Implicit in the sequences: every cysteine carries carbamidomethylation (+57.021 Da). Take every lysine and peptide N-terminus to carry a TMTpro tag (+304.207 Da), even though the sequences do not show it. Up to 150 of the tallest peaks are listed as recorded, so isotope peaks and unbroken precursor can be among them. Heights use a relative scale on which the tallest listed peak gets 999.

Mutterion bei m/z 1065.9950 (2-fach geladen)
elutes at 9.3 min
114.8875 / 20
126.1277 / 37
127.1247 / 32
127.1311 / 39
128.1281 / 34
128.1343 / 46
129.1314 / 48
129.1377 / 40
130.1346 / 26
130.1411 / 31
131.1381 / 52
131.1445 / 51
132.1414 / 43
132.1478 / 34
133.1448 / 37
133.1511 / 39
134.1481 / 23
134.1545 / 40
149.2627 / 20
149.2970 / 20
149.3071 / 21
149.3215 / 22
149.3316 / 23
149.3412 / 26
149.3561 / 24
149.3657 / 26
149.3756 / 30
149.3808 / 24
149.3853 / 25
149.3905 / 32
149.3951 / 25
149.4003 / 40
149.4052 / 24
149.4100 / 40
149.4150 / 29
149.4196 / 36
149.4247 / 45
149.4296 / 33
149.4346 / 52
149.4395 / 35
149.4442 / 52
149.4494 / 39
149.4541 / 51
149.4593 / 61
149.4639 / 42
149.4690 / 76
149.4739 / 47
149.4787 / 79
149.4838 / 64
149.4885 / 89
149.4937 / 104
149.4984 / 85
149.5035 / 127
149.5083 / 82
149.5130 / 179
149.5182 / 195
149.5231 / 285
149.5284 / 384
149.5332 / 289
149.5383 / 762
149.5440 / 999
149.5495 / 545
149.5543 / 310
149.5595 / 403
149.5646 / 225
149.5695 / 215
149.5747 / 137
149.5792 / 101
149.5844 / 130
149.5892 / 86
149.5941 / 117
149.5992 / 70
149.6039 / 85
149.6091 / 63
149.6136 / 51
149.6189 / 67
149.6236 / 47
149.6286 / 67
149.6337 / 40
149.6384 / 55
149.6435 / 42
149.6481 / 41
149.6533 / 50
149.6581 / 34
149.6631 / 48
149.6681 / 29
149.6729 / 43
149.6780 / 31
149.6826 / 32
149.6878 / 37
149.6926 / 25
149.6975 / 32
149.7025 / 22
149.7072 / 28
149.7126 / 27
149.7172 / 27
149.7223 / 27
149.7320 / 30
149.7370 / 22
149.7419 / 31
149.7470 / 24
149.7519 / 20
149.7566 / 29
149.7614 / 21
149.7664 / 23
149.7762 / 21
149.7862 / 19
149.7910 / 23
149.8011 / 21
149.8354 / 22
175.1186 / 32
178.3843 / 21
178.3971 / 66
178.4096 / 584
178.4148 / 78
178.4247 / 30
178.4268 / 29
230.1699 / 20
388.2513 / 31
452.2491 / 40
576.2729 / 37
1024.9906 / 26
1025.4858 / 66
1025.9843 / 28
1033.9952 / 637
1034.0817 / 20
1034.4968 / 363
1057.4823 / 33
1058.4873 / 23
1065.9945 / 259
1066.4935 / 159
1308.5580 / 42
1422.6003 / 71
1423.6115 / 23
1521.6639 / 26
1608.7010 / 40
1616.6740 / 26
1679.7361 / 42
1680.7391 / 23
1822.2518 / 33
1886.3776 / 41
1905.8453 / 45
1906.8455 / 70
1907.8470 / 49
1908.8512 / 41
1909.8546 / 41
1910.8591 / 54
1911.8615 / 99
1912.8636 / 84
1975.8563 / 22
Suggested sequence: M(ox)ASVNGSSQNCVSGQER 0.90
Chemical formula: C76[13C]7H140N26[15N]2O33S2; Monoisotopic mass: 2129.9755 Da; Mass error: -0.0 ppm; Bonds covered: 7 of 16; Protein's organism: Homo sapiens; Precursor neutral mass: 2129.975 Da; Residues whose order the peaks leave open: G6-V12, S13-E16
Peak annotations: y1 (175.1186); y5 (576.2729); y12 (1308.5580); y13 (1422.6003); y14 (1521.6639); y15 (1608.7010); y16 (1679.7361); b1 (452.2491); p-CH4SO^2+ (1033.9952); p-NH3^2+ (1057.4823); p^2+ (1065.9945); tag reporter (126.1277); tag reporter (127.1247); tag reporter (127.1311); tag reporter (128.1281); tag reporter (128.1343); tag reporter (129.1314); tag reporter (129.1377); tag reporter (130.1346); tag reporter (130.1411); tag reporter (131.1381); tag reporter (131.1445); tag reporter (132.1414); tag reporter (132.1478); tag reporter (133.1448); tag reporter (133.1511); tag reporter (134.1481); tag reporter (134.1545); p-CH4SO^2+ M+1 (1034.4968); p^2+ M+1 (1066.4935); y13 M+1 (1423.6115); y16 M+1 (1680.7391)

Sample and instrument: The origin of the sample is Homo sapiens. Recorded for this sample: strain: HCT116; material: cell lysate; extract: soluble fraction after 48-58 °C heat gradient; multiplexed treatments: water control, O-acetyl-ADP-ribose, ADP-ribose, nicotinamide, NAD, AMP (1 mM each). Proteins were digested with trypsin. Recorded with HCD fragmentation (instrument: Orbitrap Fusion Lumos).